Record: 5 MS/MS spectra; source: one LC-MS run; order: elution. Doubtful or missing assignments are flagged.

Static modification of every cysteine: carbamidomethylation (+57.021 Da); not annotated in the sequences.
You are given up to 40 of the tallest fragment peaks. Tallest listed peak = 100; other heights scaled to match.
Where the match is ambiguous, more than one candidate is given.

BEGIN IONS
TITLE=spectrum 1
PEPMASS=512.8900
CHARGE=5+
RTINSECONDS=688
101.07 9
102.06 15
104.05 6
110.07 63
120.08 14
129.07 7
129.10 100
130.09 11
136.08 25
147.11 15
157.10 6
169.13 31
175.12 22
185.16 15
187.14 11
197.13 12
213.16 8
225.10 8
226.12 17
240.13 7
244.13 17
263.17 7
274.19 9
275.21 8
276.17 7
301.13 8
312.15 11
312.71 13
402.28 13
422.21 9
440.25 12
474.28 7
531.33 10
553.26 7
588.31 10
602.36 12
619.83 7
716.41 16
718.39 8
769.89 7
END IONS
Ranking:
1. PVDKIVLQKYHTINGHNAEVRK selected as M+1: 90%
Species: Homo sapiens
Peak identities:
ion	m/z
y1 +K	147.11
y3 +VR	402.28
y4 +E	531.33
y5 +A	602.36
y6 +N	716.41
y11(2+)	619.83
y13(2+) +YH	769.89
b2 +PV	197.13
b3 +D	312.15
b4 +K	440.25
y1-H2O	129.10
y1-NH3	130.09
a2	169.13
int IV-CO	185.16
int IV	213.16
int DK	244.13
int YH	301.13
int INGH	422.21
immonium Q	101.07
immonium E	102.06
immonium H	110.07
immonium Y	136.08

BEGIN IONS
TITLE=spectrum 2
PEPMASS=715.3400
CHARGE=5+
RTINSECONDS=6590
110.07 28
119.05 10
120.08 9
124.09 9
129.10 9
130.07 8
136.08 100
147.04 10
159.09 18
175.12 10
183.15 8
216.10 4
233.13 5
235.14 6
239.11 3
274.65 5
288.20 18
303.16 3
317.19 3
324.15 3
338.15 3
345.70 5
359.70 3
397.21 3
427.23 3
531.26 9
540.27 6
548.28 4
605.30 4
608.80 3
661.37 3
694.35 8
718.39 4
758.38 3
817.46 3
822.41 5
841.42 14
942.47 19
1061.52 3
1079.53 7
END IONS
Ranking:
1. KYPIEHGIVTN(deam)WDDMEKIWHHTFYNELR: 55%
2. KYPIEHGIVTNWDDMEKIWHHTFYNELR selected as M+1: 35%
The 1 Da shift has two readings: isotope or deamidation.
Peak identities for the first candidate:
ion	m/z
y1 +R	175.12
y2 +L	288.20
y5 +YNE	694.35
y6 +F	841.42
y7 +T	942.47
y8 +H	1079.53
y8(2+)	540.27
y9(2+) +H	608.80
y11(2+) +IW	758.38
y8-H2O	1061.52
y8-H2O(2+)	531.26
int HT	239.11
int WH	324.15
immonium H	110.07
immonium F	120.08
immonium Y	136.08
immonium W	159.09

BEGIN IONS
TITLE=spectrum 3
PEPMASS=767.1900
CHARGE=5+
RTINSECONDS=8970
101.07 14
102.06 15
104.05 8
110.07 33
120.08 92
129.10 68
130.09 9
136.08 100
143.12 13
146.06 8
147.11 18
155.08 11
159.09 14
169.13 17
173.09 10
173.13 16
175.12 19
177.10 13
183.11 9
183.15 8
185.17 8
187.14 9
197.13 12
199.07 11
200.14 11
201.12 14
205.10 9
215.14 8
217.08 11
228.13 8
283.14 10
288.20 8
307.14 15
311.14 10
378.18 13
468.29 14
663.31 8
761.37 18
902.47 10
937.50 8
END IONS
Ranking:
1. EAAGFTAQVIILNHPGQISAGYAPVLDCHTAHIACK selected as M+1: 60%
2. none of these: 40%
Peak identities:
ion	m/z
y1 +K	147.11
y2 +C	307.14
y3 +A	378.18
y11(2+)	663.31
y13(2+) +PV	761.37
y1-H2O	129.10
y1-NH3	130.09
b4-H2O	311.14
a1	102.06
a2	173.09
int PG	155.08
int PV-CO	169.13
int IS-CO	173.13
int GF-CO	177.10
int IS-H2O	183.11
int PV	197.13
int QV-CO	200.14
int IS	201.12
int GF	205.10
int QV	228.13
int PGQ	283.14
immonium Q	101.07
immonium H	110.07
immonium F	120.08
immonium Y	136.08

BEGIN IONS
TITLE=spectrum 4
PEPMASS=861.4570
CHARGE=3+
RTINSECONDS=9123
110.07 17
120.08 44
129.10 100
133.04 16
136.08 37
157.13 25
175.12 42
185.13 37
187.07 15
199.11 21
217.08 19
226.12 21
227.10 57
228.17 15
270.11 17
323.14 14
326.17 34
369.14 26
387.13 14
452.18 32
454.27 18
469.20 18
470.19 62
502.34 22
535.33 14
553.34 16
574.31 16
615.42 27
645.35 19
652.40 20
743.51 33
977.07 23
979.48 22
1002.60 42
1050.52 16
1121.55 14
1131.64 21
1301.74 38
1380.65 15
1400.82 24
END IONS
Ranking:
1. (pyro)-QAADTCPEVKVVGLEGSDKLTILR: 90%
Precursor mass error: +2.7 ppm | Species: Homo sapiens
Peak identities:
ion	m/z
y1 +R	175.12
y4 +TIL	502.34
y5 +L	615.42
y6 +K	743.51
y9 +GSD	1002.60
y10 +E	1131.64
y12 +GL	1301.74
y13 +V	1400.82
y18(2+)	977.07
b4	369.14
b5 +T	470.19
b5-H2O	452.18
a3	226.12
int PEV	326.17
int CPE	387.13
int PEVK	454.27
int PEVKV	553.34
immonium C(cam)	133.04
Apparently also in the isolation window: IASPEGQDYLKGMAAAGNYAWVNR (3+), giving b2 185.13, y4 574.31, y5 645.35, y8 979.48, y9 1050.52, y10 1121.55, y13 1380.65

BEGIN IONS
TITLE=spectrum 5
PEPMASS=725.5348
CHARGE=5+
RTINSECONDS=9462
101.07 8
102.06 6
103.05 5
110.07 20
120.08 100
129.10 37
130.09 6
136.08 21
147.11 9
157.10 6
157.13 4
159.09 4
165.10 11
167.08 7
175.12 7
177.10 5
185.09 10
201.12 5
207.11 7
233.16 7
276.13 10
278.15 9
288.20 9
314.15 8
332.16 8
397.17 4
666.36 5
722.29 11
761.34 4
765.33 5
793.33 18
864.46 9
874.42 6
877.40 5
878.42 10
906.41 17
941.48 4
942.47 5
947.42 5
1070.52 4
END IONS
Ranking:
1. FRCPEALFQPCFLGM(ox)ESCGIHETTFNSIMK: 60%
2. none of these: 40%
Peak identities:
ion	m/z
y1 +K	147.11
y2 +M	278.15
y8	941.48
y9 +E	1070.52
y15(2+)	877.40
b6	761.34
b7 +L	874.42
y1-H2O	129.10
y1-NH3	130.09
immonium Q	101.07
immonium E	102.06
immonium H	110.07
immonium F	120.08

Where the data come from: This sample is of Homo sapiens origin. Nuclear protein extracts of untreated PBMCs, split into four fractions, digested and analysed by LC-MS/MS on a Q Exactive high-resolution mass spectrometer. Spectra were acquired by HCD fragmentation.